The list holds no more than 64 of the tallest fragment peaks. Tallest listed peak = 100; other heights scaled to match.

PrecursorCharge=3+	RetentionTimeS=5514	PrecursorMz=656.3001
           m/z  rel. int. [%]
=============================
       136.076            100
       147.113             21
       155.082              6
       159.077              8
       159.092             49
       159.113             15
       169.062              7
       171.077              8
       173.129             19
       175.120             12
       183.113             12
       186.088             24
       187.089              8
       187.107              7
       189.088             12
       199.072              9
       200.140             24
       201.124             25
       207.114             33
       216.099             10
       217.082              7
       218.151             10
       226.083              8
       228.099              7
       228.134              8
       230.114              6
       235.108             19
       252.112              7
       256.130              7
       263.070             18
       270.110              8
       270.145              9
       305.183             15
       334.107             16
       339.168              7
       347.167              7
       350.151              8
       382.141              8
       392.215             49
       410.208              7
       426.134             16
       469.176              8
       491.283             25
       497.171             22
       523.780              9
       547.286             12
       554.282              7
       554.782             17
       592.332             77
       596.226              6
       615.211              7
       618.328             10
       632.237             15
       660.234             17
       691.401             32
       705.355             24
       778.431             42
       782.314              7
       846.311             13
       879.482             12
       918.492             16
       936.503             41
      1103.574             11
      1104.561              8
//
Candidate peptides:
  YAM[+15.9949]DYWGQGTSVTVSSAK [firm]
Modifications: oxidation on M3
Chemical formula: C86H127N21O30S
Calculated mass: 1965.8778 Da
Precursor mass error: +0.3 ppm
Intensity explained: 77%
Bond coverage: 15 of 17
Residues whose order the peaks leave open: Y1-A2, G7-Q8
Assigned peaks: 136.076 imm. Y, 147.113 y1, 159.077 int GT, 159.092 imm. W, 159.113 int SV-CO, 171.077 int TS-H2O, 186.088 int GQ, 187.107 int SV, 189.088 int TS, 200.140 y2-H2O, 201.124 y2-NH3, 207.114 a2, 218.151 y2, 235.108 b2, 263.070 int M[+15.9949]D, 305.183 y3, 334.107 int AM[+15.9949]D, 350.151 int YW, 382.141 b3, 392.215 y4, 426.134 int M[+15.9949]DY, 469.176 a4, 491.283 y5, 497.171 b4, 523.780 y11-H2O++, 592.332 y6, 632.237 a5, 660.234 b5, 691.401 y7, 778.431 y8, 782.314 b6-CH4SO, 846.311 b6, 879.482 y9, 918.492 y10-H2O, 936.503 y10, 1103.574 y12-H2O, 1104.561 y12-NH3

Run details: Proteolytic enzyme: trypsin. Tandem mass spectra were obtained on Q Exactive HF by means of HCD fragmentation.